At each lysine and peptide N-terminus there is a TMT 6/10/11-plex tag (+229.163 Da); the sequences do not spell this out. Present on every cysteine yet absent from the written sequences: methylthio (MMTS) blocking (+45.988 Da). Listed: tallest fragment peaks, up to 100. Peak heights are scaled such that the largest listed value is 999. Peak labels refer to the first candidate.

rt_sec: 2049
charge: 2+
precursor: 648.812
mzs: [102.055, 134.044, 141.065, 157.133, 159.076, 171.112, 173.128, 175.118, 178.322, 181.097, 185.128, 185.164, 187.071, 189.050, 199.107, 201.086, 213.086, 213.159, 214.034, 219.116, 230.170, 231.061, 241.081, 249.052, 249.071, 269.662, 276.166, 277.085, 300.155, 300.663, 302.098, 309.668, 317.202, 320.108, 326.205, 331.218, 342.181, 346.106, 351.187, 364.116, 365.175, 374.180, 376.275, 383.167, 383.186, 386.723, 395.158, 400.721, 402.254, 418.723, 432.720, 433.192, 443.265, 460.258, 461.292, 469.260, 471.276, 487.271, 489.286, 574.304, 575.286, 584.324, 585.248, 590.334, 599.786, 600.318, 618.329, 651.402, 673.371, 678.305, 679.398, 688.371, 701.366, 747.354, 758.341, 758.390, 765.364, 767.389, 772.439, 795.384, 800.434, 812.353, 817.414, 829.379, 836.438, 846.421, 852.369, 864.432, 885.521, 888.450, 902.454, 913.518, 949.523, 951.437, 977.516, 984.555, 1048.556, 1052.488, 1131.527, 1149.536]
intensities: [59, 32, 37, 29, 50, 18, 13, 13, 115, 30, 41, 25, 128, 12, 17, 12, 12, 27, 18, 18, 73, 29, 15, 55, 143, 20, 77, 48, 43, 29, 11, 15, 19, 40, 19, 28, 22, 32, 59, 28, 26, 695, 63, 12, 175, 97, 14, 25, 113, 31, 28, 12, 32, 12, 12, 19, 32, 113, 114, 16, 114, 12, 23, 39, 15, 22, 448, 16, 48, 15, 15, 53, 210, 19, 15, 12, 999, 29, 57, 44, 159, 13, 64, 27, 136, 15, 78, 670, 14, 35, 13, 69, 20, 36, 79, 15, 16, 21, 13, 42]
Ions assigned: 765.36 b5, 864.43 b6, 618.33 b4, 701.37 b5-CH4SO, 800.43 b6-CH4SO, 249.07 y2, 836.44 a6, 187.07 internal AD, 489.29 b3, 402.25 b2, 977.52 b7, 230.17 whole tag, 913.52 b7-CH4SO, 102.06 Imm-E, 159.08 internal AS, 277.09 internal EM(+15.99), 300.16 internal LAD, 185.13 internal LA, 320.11 y3, 590.33 a4, 141.07 internal AS-H2O, 471.28 b3-H2O, 134.04 y1, 346.11 internal SEM(+15.99)-H2O, 157.13 internal LA-CO, 231.06 y2-H2O, 331.22 b1, 364.12 internal SEM(+15.99), 213.16 internal VL, 185.16 internal VL-CO, 600.32 b4-H2O, 949.52 a7, 747.35 b5-H2O, 1048.56 b8, 984.56 b8-CH4SO, 846.42 b6-H2O, 461.29 a3, 433.19 y4, 302.10 y3-H2O
Proposed peptides:
- TASEM(+15.99)VLADD | 99%
Chemical formula: C50[13C]4H90N11[15N]O22S | Calculated mass: 1295.6118 Da | Explained intensity: 60% | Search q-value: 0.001 | Termini: one end was not made by the enzyme

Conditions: The sample analysed here came from Mus musculus. Experimental condition: strain: C57BL/6J; material: quadriceps muscle; extract: TiO2 phosphopeptide enrichment (acetyl-lysine flow-through); sex: female; mixed groups: young, aged, aged + Corylin, pooled reference. The protease here was trypsin. These spectra were measured on Orbitrap Fusion Lumos.